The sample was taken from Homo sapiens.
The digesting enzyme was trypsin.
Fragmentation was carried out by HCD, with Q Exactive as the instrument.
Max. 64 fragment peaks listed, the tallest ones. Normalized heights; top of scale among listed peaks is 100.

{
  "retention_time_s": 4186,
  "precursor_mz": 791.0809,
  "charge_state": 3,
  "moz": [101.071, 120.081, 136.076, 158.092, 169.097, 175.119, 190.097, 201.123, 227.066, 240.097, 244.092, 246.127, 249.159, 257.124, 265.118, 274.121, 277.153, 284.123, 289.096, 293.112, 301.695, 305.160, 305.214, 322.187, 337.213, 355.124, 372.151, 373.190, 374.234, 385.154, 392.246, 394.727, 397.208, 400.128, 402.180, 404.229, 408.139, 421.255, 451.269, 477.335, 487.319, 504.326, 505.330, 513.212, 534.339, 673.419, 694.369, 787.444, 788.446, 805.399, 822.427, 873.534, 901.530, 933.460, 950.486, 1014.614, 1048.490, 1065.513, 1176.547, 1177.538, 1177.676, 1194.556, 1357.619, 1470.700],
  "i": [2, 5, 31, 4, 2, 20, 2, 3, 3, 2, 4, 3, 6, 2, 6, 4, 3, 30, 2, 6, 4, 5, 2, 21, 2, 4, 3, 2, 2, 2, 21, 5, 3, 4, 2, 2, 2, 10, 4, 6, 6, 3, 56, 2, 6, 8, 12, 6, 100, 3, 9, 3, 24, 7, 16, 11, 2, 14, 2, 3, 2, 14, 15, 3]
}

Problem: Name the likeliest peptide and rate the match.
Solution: [+304.2071]-SLPADILYEDQQC[+57.0215]LVFR
Chance of being right: 99%
Runners-up: nothing close

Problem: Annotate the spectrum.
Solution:
mz,ion
175.119,y1
322.187,y2
421.255,y3
534.339,y4
694.369,y5
822.427,y6
950.486,y7
1065.513,y8
1194.556,y9
1357.619,y10
1470.700,y11
392.246,b1
505.330,b2
673.419,b4
788.446,b5
901.530,b6
1014.614,b7
1177.676,b8
158.092,y1-NH3
305.160,y2-NH3
404.229,y3-NH3
805.399,y6-NH3
933.460,y7-NH3
1048.490,y8-NH3
1176.547,y9-H2O
1177.538,y9-NH3
487.319,b2-H2O
477.335,a2
873.534,a6
169.097,internal PA
244.092,internal DQ
246.127,internal C[+57.0215]L-CO
249.159,internal LY-CO
257.124,internal QQ
265.118,internal YE-CO
274.121,internal C[+57.0215]L
277.153,internal LY
284.123,internal PAD
289.096,internal QC[+57.0215]
293.112,internal YE
372.151,internal DQQ
373.190,internal C[+57.0215]LV
397.208,internal LPAD
402.180,internal QC[+57.0215]L
408.139,internal YED
101.071,imm Q
120.081,imm F
136.076,imm Y
305.214,cleaved tag